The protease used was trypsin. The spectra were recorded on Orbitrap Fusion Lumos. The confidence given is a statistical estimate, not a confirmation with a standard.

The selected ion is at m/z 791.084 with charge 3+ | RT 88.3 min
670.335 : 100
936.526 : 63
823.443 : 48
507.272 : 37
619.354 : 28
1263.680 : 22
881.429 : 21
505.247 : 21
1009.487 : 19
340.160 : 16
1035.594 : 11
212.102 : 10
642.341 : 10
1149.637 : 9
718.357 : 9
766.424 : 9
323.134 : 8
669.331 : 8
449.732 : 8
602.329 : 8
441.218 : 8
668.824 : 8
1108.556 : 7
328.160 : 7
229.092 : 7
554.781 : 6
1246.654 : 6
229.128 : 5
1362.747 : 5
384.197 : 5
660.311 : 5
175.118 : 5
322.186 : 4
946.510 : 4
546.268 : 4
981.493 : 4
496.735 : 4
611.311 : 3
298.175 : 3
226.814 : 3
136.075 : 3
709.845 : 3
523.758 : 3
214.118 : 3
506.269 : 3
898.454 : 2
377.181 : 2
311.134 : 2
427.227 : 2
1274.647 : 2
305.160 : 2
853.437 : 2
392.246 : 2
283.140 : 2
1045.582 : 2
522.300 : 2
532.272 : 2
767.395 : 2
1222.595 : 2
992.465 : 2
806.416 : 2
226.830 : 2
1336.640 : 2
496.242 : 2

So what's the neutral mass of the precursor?
Taking the proton mass 1.00728 off the m/z and then multiplying by 3 gives 2370.230 Da.

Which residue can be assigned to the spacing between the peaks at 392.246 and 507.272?
Here the gap is 115.026, a match for aspartate (D) with its residue mass of 115.027.

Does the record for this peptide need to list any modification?
Yes, this peptide carries a TMTpro tag on the N-terminus.

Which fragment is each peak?
136.075 Y immonium | 175.118 y1 | 212.102 internal-PN | 214.118 internal-VN | 229.092 internal-NN | 298.175 internal-PSI | 305.160 y2-NH3 | 322.186 y2 | 328.160 internal-VNN | 340.160 internal-PNQ | 392.246 b1 | 427.227 internal-VNNV | 507.272 b2 | 522.300 y4 | 602.329 y5-NH3 | 619.354 y5 | 642.341 a3 | 670.335 b3 | 766.424 y6 | 806.416 y7-NH3 | 823.443 y7 | 853.437 a5 | 881.429 b5 | 936.526 y8 | 981.493 y17-H2O++ | 992.465 b6-NH3 | 1009.487 b6 | 1035.594 y9 | 1108.556 b7 | 1149.637 y10 | 1222.595 b8 | 1246.654 y11-NH3 | 1263.680 y11 | 1336.640 b9 | 1362.747 y12

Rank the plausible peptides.
[TMTpro]-SDYPNQVNNVLGFPSIFR (0.99)